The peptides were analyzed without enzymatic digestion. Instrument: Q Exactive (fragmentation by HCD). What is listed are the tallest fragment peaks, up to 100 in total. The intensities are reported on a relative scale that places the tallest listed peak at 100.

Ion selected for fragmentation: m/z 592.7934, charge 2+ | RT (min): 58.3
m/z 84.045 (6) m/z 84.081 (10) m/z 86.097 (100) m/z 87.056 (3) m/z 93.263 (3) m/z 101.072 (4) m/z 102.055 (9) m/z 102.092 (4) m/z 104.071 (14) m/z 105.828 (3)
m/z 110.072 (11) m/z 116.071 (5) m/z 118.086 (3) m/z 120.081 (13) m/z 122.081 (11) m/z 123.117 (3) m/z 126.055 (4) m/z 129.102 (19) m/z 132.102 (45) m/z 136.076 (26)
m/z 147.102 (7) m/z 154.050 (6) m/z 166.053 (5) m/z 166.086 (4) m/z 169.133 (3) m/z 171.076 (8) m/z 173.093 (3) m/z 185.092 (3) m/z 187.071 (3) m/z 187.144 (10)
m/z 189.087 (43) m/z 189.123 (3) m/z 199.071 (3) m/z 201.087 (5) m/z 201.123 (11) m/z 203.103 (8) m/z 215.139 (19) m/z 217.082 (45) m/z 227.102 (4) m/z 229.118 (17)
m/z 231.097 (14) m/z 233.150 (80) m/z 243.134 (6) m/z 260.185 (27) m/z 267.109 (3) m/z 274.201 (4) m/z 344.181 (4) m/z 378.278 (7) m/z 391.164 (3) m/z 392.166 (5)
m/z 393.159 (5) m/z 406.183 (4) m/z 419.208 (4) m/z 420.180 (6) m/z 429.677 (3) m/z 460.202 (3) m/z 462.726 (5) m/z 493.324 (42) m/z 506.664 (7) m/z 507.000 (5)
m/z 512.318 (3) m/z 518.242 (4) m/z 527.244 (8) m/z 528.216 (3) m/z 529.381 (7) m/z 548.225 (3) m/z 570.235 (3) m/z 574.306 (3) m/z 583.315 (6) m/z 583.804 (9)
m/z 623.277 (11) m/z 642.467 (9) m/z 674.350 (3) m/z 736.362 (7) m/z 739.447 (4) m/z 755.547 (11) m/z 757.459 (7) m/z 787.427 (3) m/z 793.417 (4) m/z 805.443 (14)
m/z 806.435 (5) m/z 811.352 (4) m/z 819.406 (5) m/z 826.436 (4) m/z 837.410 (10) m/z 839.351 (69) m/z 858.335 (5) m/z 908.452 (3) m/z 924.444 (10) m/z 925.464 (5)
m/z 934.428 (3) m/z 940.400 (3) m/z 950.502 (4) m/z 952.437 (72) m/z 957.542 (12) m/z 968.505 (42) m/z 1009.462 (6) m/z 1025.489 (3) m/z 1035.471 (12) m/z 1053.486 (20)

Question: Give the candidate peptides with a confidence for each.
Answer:
  SEYSRSEITL, probability 0.99

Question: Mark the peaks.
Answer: y(1) (132.102); y(2) (233.150); y(7) (805.443); y(8) (968.505); b(2) (217.082); b(5) (623.277); b(7) (839.351); b(7) 2+ (420.180); b(8) (952.437); b(9) (1053.486); b(9) 2+ (527.244); y(2)-H2O (215.139); y(7)-H2O (787.427); y(8)-H2O (950.502); b(2)-H2O (199.071); b(8)-H2O (934.428); b(9)-H2O (1035.471); b(9)-H2O 2+ (518.242); a(2) (189.087); a(7) (811.352); a(8) (924.444); a(9) (1025.489); internal EI (243.134); internal EIT (344.181); imm E-H2O (84.045); imm L/I (86.097); imm E (102.055); imm Y (136.076)

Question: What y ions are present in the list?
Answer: y1, y2, y7 and y8.

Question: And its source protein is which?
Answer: Putative RNA polymerase II subunit B1 CTD phosphatase RPAP2 (RPAP2, Q8IXW5), residues 317 to 326.